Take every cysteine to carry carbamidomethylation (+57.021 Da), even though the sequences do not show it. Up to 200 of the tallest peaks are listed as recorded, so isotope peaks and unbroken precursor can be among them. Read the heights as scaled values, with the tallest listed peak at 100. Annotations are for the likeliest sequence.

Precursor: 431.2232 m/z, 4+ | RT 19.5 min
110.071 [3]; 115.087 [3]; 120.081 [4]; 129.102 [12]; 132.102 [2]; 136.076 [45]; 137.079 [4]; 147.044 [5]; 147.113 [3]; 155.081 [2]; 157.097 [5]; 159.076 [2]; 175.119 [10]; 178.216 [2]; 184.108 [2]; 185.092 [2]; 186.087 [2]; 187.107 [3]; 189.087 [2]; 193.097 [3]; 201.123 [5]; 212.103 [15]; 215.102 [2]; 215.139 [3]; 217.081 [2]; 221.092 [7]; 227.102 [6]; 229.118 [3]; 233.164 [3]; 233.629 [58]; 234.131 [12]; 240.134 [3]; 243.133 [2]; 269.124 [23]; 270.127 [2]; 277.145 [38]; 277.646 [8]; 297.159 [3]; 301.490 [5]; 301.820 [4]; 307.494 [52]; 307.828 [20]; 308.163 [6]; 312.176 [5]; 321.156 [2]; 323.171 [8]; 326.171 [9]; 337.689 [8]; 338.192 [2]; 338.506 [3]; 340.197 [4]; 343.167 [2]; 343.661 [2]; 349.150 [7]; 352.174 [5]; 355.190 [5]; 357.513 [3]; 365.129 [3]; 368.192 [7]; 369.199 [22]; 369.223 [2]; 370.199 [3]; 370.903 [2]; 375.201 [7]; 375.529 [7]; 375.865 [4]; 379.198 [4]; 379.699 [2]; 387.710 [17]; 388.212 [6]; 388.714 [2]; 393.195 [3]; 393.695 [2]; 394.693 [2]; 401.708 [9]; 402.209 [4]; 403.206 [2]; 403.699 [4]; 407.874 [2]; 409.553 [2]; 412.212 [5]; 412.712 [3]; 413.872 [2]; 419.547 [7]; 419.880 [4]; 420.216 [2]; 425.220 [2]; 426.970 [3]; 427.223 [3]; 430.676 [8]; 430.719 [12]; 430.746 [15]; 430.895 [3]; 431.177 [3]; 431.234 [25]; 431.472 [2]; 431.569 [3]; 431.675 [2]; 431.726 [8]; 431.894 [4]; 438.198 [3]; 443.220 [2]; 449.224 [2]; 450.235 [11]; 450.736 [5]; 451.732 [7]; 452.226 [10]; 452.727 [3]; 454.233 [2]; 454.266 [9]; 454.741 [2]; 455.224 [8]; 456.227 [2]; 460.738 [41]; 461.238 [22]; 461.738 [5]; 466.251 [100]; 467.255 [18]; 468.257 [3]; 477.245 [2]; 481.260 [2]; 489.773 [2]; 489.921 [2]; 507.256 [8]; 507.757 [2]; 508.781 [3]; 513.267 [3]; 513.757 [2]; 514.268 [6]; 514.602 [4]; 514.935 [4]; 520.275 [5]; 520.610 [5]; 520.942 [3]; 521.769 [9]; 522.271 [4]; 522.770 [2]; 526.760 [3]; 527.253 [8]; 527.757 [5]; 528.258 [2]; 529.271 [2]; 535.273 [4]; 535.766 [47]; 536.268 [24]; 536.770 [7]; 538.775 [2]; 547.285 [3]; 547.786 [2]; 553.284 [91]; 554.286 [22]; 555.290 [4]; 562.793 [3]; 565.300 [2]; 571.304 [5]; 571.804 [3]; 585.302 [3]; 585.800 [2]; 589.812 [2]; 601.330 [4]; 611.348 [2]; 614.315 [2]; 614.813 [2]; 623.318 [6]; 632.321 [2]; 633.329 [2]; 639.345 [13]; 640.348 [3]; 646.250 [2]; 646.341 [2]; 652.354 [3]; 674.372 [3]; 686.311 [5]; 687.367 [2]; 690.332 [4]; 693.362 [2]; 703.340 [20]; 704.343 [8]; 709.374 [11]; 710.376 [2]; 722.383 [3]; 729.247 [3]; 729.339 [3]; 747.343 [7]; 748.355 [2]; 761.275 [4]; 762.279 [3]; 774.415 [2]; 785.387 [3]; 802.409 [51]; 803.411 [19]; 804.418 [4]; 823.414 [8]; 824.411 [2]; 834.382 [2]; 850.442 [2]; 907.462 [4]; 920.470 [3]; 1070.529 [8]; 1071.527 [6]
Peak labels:
- y4+, 466.251
- y5+, 553.284
- y4++, 233.629
- y9+++, 307.494
- b7+, 802.409
- b10++, 535.766
- imm(Y), 136.076
- y9++, 460.738
- y5++, 277.145
- b10++ 13C, 536.268
- internal-PNG, 269.124
- y5+ 13C, 554.286
- y3+, 369.199
- y9++ 13C, 461.238
- b6+, 703.340
- y9+++ 13C, 307.828
- b7+ 13C, 803.411
- y4+ 13C, 467.255
- internal-PN, 212.103
- internal-GV-CO, 129.102
- y4++ 13C, 234.131
- y7+, 709.374
- b8++, 450.235
- y1+, 175.119
- y9-NH3++, 452.226
- internal-KPEV, 454.266
- b7++, 401.708
- internal-PEV, 326.171
- b9++, 507.256
- b10-NH3++, 527.253
- internal-PNGVS, 455.224
- y8+, 823.414
- b6+ 13C, 704.343
- y5++ 13C, 277.646
- b10+, 1070.529
- b10++ 13C2, 536.770
- y9-H2O++, 451.732
- b2+, 221.092
- internal-VPNG, 368.192
- b3+, 349.150
- internal-PE, 227.102
- y12++, 623.318
- internal-PEV-H2O, 308.163
- b10+ 13C, 1071.527
- y9++ 13C2, 461.738
- y15+++ 13C, 520.610
- y2+, 312.176
- internal-EV-CO, 201.123
- b8++ 13C, 450.736
- y15+++, 520.275
- b6-NH3+, 686.311
- y8++, 412.212
- b10-NH3++ 13C, 527.757
- y7++, 355.190
- internal-GV, 157.097
- b6++, 352.174
- b7+ 13C2, 804.418
- b7++ 13C, 402.209
- y8-NH3++, 403.699
- y5+ 13C2, 555.290
- y5-H2O+, 535.273
- imm(Y) 13C, 137.079
- prec-NH3++++, 426.970
- internal-VS, 187.107
- b7-NH3+, 785.387
- y9-NH3++ 13C, 452.727
- b10-H2O++, 526.760
- a2+, 193.097
- y6+, 652.354
- prec-NH3++++ 13C, 427.223
- b11++, 585.302
- y9+, 920.470
- internal-EV, 229.118
- b7-NH3++, 393.195
- y15+++ 13C2, 520.942
- y8++ 13C, 412.712
- y3+ 13C, 370.199
- y4+ 13C2, 468.257
- imm(H), 110.071
- y7+ 13C, 710.376
- internal-PNG 13C, 270.127
- y4-NH3+, 449.224
- b7-NH3++ 13C, 393.695
- a3+, 321.156
- b4+, 477.245
- y13++, 687.367
- b10-NH3++ 13C2, 528.258
- b11++ 13C, 585.800
- a7+, 774.415
- b9++ 13C, 507.757
- y8+ 13C, 824.411
- y12-H2O++ 13C, 614.813
- internal-SP, 185.092
- internal-PNGVS 13C, 456.227
- b6-NH3++, 343.661
- internal-PG, 155.081
- internal-PN-CO, 184.108
- internal-GQ, 186.087
- y8-H2O++, 403.206
- y12-H2O++, 614.315
- b6-H2O++, 343.167
Sequence: YGQKPEVPNGVSPGHR
Match probability: 0.99
Formula: C75H116N24O23 | Bond coverage: 14 of 15 | Order taken from the database: P5-E6

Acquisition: The sample: run type: standard. The method of fragmentation was HCD. Sample: chemically synthesised peptides.